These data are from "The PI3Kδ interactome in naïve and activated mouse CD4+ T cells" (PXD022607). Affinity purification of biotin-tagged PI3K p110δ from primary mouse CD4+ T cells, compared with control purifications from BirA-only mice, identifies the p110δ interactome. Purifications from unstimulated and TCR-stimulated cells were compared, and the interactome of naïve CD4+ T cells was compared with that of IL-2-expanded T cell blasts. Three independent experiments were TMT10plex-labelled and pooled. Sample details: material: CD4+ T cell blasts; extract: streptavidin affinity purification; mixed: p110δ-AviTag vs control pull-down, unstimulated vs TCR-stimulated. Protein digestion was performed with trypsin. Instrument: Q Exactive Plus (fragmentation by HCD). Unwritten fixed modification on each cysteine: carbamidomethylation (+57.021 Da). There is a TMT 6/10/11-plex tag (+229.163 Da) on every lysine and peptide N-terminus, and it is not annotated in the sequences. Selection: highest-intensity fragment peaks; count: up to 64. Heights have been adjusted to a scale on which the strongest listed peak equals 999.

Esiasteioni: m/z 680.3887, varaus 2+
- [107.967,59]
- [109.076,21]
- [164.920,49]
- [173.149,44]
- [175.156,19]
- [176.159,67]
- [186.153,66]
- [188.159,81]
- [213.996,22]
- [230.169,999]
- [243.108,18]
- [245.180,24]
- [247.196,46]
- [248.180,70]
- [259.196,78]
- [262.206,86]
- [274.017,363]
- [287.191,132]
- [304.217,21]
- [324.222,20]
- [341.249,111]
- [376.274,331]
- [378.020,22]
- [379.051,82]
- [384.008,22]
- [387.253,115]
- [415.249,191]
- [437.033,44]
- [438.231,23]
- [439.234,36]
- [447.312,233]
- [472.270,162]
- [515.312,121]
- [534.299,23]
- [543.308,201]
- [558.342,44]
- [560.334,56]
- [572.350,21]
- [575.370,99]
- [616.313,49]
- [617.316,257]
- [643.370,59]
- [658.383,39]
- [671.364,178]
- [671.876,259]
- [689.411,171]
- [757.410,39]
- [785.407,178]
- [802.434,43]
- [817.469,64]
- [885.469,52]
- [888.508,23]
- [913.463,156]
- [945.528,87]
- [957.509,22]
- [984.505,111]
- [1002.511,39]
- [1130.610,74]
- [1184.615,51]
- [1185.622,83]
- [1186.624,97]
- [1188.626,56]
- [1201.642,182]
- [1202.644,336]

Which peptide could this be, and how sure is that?
1) GQGAQNQAK, 99%

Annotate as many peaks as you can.
230.169: intact tag, 243.108: internal-QN, 259.196: a_1+, 287.191: b_1+, 376.274: y_1+, 387.253: a_2+, 415.249: b_2+, 447.312: y_2+, 472.270: b_3+, 515.312: a_4+, 543.308: b_4+, 558.342: y_3-NH3+, 575.370: y_3+, 643.370: a_5+, 671.364: b_5+, 671.876: parent-NH3++, 689.411: y_4+, 757.410: a_6+, 785.407: b_6+, 817.469: y_5+, 885.469: a_7+, 888.508: y_6+, 913.463: b_7+, 945.528: y_7+, 984.505: b_8+

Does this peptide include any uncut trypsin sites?
The peptide contains none.

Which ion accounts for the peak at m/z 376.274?
At m/z 376.274 the ion is y_1+, which denotes the last residue (K), charge 1+.